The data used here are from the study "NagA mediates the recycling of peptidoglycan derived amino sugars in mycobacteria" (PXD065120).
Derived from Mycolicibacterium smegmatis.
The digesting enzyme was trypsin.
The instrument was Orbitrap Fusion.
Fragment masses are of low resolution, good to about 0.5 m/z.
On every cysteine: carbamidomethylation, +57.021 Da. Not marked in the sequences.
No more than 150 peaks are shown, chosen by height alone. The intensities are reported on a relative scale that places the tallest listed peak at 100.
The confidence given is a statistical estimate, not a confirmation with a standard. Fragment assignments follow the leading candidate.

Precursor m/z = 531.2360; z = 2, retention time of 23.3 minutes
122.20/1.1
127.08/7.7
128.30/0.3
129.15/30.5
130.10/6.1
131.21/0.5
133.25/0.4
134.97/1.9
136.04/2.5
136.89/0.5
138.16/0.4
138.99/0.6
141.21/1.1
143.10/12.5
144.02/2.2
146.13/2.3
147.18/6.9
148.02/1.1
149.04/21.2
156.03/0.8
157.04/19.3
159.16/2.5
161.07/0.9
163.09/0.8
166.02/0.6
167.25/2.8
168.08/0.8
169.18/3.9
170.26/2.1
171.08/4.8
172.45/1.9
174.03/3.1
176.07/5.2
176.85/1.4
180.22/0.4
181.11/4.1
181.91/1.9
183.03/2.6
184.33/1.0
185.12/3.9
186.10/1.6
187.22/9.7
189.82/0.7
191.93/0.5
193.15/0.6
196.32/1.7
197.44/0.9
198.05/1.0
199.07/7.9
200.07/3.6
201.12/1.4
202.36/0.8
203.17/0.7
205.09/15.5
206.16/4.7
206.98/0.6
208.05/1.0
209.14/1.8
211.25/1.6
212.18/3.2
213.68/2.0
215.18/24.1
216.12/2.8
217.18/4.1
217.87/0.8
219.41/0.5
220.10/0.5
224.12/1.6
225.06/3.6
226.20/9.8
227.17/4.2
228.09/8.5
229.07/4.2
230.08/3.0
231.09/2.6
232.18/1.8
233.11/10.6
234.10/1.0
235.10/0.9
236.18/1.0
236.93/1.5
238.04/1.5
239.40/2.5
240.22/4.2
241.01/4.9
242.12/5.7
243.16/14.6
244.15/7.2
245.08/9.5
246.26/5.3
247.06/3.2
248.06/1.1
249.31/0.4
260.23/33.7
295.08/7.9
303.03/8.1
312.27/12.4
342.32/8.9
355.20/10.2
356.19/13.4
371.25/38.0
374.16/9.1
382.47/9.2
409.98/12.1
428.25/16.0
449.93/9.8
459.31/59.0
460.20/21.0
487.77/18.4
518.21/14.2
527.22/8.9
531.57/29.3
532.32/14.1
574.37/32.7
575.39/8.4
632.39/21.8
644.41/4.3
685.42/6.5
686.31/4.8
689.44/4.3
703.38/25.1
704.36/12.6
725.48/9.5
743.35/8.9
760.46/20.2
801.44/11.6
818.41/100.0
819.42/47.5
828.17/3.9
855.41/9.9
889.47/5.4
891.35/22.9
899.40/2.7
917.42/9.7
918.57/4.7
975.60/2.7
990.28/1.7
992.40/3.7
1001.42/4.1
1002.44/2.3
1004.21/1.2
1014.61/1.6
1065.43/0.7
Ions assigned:
312.27  y2+
459.31  y3+
574.37  y4+
703.38  y5+
818.41  y6+
409.98  y6++
917.42  y7+
487.77  y8++
244.15  b3+
685.42  y5-H2O+
899.40  y7-H2O+
127.08  b2-H2O+
226.20  b3-H2O+
460.20  y3+ isotope
575.39  y4+ isotope
704.36  y5+ isotope
819.42  y6+ isotope
918.57  y7+ isotope
Proposed peptides:
1. SGVDEDFHR (0.99)
Molecular formula: C44H64N14O17
Calculated monoisotopic mass: 1060.4574 Da
Mass error: +0.1 ppm
Matched intensity: 35%
Backbone bonds with an ion: 7 of 8
Protein match: 3-oxosteroid 1-dehydrogenase (ksdD, A0R4S9)
Residues: 452-460
Species: Mycolicibacterium smegmatis
Measured neutral mass: 1060.457 Da
Order not shown by the fragments: H8-R9